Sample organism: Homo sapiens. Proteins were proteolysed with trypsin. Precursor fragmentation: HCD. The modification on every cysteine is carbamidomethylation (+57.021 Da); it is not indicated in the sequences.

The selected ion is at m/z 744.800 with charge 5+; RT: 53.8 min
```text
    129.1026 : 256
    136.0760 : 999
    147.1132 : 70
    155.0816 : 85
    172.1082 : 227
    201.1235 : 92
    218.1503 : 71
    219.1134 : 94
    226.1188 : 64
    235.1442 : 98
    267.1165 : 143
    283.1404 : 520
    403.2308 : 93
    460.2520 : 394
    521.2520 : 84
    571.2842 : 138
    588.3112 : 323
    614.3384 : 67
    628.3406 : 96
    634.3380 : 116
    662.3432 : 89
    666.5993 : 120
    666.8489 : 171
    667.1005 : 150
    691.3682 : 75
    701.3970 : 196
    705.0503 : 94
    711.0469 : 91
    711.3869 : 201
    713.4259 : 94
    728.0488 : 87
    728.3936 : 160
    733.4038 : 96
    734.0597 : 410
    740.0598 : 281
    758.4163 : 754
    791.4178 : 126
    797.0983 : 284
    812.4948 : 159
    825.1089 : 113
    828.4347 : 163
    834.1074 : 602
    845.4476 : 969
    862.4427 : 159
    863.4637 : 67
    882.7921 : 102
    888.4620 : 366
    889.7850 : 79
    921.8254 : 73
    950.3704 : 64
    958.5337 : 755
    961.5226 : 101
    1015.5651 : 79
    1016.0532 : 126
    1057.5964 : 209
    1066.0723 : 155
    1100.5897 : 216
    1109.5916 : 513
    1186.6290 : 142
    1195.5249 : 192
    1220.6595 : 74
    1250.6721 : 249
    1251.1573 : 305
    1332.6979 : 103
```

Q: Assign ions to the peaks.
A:
* 136.0760 = immonium Y
* 845.4476 = y9
* 958.5337 = y10
* 758.4163 = y8
* 834.1074 = b24^3
* 283.1404 = PGQ internal
* 1109.5916 = b21^2
* 460.2520 = y5
* 888.4620 = b25^3
* 588.3112 = y6
* 740.0598 = b21^3
* 129.1026 = y1-H2O
* 1250.6721 = b24^2
* 1100.5897 = b21-H2O^2
* 1057.5964 = y11
* 711.3869 = b20^3+i
* 701.3970 = y7
* 812.4948 = b8
* 1066.0723 = b20^2
* 1186.6290 = b23^2
* 571.2842 = y6-NH3
* 791.4178 = b23^3
* 713.4259 = b7
* 403.2308 = y4
* 201.1235 = y2-NH3
* 711.0469 = b20^3
* 155.0816 = PG internal
* 1015.5651 = b19^2
* 1220.6595 = y12
* 218.1503 = y2
* 147.1132 = y1
* 614.3384 = b12^2

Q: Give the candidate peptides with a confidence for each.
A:
1) KAAESLLVKDGDFLVRESATSPGQYVLSGLQGGQAK: firm

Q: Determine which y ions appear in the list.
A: y1, y2, y4, y5, y6, y7, y8, y9, y10, y11 and y12.